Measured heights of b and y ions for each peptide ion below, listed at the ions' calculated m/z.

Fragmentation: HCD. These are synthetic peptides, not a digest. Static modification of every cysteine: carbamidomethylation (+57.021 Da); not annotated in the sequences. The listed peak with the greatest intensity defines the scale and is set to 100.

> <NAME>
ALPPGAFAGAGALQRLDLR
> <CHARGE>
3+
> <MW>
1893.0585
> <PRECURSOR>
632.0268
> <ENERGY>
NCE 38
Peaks
175.119|11% (y1),
185.128|4% (b2),
288.203|100% (y2),
403.230|1% (y3),
516.314|2% (y4),
521.312|2% (y9^2+),
556.830|1% (y10^2+),
585.341|11% (y11^2+),
620.860|16% (y12^2+),
654.361|1% (b7),
694.394|14% (y13^2+),
729.912|9% (y14^2+),
758.423|33% (y15^2+),
806.950|41% (y16^2+),
855.476|7% (y17^2+)
END

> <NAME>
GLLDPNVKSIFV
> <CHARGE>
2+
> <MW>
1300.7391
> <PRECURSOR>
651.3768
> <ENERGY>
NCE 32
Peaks
118.086|17% (y1),
171.113|65% (b2),
265.155|73% (y2),
284.197|25% (b3),
399.224|24% (b4),
452.269|54% (y8^2+),
593.366|26% (y5),
692.434|14% (y6),
709.388|15% (b7),
806.477|10% (y7),
903.530|100% (y8),
924.515|22% (b9),
1018.557|21% (y9),
1037.599|27% (b10)
END

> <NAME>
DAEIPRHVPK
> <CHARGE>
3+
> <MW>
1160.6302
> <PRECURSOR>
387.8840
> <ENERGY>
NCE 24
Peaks
147.113|6% (y1),
187.071|26% (b2),
244.166|42% (y2),
316.114|6% (b3),
343.234|2% (y3),
367.227|55% (y6^2+),
423.769|45% (y7^2+),
459.743|2% (b8^2+),
480.293|5% (y4),
488.290|100% (y8^2+),
523.809|20% (y9^2+),
733.447|18% (y6),
819.411|2% (b7)
END

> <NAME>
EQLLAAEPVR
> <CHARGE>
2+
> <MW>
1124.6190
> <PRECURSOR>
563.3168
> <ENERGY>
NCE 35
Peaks
175.119|14% (y1),
258.108|38% (b2),
371.193|12% (b3),
371.240|35% (y3),
500.283|12% (y4),
571.320|48% (y5),
642.357|100% (y6),
755.441|65% (y7),
868.525|46% (y8)
END

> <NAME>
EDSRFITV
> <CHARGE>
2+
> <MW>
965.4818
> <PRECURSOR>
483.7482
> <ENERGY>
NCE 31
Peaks
118.086|66% (y1),
219.134|100% (y2),
245.077|5% (b2),
318.143|2% (b5^2+),
374.685|2% (b6^2+),
488.210|25% (b4),
635.278|57% (b5),
722.420|34% (y6),
748.362|62% (b6),
837.446|13% (y7),
849.410|31% (b7)
END

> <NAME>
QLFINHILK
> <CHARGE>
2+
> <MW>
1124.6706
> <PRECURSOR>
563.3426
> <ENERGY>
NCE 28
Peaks
147.113|33% (y1),
242.150|25% (b2),
260.197|28% (y2),
312.695|1% (y5^2+),
369.237|9% (y6^2+),
373.281|9% (y3),
389.218|9% (b3),
433.748|3% (b7^2+),
442.771|27% (y7^2+),
499.313|7% (y8^2+),
510.340|18% (y4),
624.383|54% (y5),
737.467|42% (y6),
753.404|4% (b6),
884.535|100% (y7),
979.572|4% (b8),
997.619|10% (y8)
END

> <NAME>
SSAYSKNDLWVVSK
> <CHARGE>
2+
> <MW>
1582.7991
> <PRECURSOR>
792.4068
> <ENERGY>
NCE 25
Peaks
147.113|20% (y1),
234.145|100% (y2),
246.108|24% (b3),
333.213|69% (y3),
409.172|8% (b4),
432.282|28% (y4),
496.204|6% (b5),
576.770|35% (b10^2+),
588.325|6% (y10^2+),
618.361|8% (y5),
626.304|37% (b11^2+),
669.856|52% (y11^2+),
705.375|38% (y12^2+),
731.445|12% (y6),
738.342|7% (b7),
748.891|11% (y13^2+),
846.472|7% (y7),
853.369|9% (b8),
960.515|56% (y8),
966.453|36% (b9),
1088.610|25% (y9),
1152.532|45% (b10),
1175.642|61% (y10),
1251.600|53% (b11),
1350.669|31% (b12)
END

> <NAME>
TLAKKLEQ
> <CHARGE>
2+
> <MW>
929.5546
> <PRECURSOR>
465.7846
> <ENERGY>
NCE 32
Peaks
147.076|26% (y1),
215.139|32% (b2),
276.119|3% (y2),
286.176|6% (b3),
328.229|8% (b6^2+),
358.719|15% (y6^2+),
389.203|3% (y3),
392.750|2% (b7^2+),
415.261|22% (y7^2+),
517.298|18% (y4),
542.366|2% (b5),
645.393|22% (y5),
655.450|6% (b6),
716.430|100% (y6),
784.493|10% (b7),
829.514|4% (y7)
END

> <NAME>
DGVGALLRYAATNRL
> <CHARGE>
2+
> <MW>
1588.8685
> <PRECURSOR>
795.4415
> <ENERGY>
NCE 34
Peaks
173.056|2% (b2),
272.124|4% (b3),
288.203|1% (y2),
329.146|4% (b4),
400.183|7% (b5),
402.246|2% (y3),
503.294|2% (y4),
513.267|3% (b6),
539.312|2% (y9^2+),
574.331|3% (y5),
645.368|5% (y6),
659.883|2% (y12^2+),
709.417|1% (y13^2+),
729.894|11% (b14^2+),
737.928|100% (y14^2+),
782.452|3% (b8),
808.431|10% (y7),
1016.552|3% (b10),
1087.589|4% (b11),
1188.637|3% (b12),
1302.680|4% (b13)
END

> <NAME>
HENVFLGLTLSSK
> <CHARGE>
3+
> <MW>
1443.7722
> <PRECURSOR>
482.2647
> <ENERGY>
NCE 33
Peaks
147.113|8% (y1),
234.145|10% (y2),
267.109|14% (b2),
314.148|3% (b5^2+),
321.177|27% (y3),
381.152|25% (b3),
434.261|17% (y4),
480.220|100% (b4),
535.309|37% (y5),
627.289|51% (b5),
648.393|12% (y6),
705.414|70% (y7),
740.373|3% (b6),
797.394|13% (b7),
818.498|22% (y8)
END

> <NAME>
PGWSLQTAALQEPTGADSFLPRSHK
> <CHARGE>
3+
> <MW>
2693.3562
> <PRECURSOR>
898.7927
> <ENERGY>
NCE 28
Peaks
147.113|22% (y1),
155.081|17% (b2),
341.161|22% (b3),
428.193|33% (b4),
486.275|22% (y8^2+),
541.277|17% (b5),
607.817|17% (y11^2+),
624.358|72% (y5),
669.336|33% (b6),
706.868|100% (y13^2+),
771.389|28% (y14^2+),
835.418|17% (y15^2+),
841.420|17% (b8),
891.960|39% (y16^2+),
912.457|61% (b9),
927.479|39% (y17^2+),
962.997|33% (y18^2+),
971.542|56% (y8),
1013.521|67% (y19^2+),
1025.542|28% (b10),
1077.551|39% (y20^2+),
1086.569|28% (y9),
1153.600|22% (b11),
1157.606|17% (y10),
1177.609|50% (y22^2+),
1214.628|28% (y11),
1270.648|22% (y23^2+),
1282.643|28% (b12),
1315.675|22% (y12),
1412.728|94% (y13)
END